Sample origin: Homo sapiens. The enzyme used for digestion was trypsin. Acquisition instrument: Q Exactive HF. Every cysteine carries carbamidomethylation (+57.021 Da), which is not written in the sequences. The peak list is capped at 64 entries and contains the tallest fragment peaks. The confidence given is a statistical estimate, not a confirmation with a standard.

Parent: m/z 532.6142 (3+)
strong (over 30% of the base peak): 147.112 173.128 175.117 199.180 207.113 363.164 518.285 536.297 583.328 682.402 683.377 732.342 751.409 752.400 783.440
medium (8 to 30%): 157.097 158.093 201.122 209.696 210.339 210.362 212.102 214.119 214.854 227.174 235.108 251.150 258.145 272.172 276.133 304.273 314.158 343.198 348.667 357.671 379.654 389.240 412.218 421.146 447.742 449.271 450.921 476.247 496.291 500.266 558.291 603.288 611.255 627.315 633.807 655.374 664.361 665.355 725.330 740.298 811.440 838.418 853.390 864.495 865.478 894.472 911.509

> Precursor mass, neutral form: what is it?
1594.821 Da [(m/z − 1.00728) × 3].

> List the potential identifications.
1) KDVSQSSISFQIEK [confident]

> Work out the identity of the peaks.
* 751.409 = y6
* 147.112 = y1
* 732.342 = b7
* 363.164 = int. SFQ
* 389.240 = y3
* 258.145 = y2-H2O
* 558.291 = b5
* 664.361 = y5
* 412.218 = b4-H2O
* 627.315 = y11(2+)
* 864.495 = y7
* 314.158 = b6-H2O(2+)
* 343.198 = b3
* 500.266 = y4-NH3
* 357.671 = b7-H2O(2+)

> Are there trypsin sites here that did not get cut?
Yes: after K1 (1 in all).

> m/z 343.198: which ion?
The ion observed at m/z 343.198 is b3. It represents the first 3 residues (KDV), charge 1+.

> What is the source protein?
Semenogelin-2 (SEMG2, Q02383), residues 487 to 500.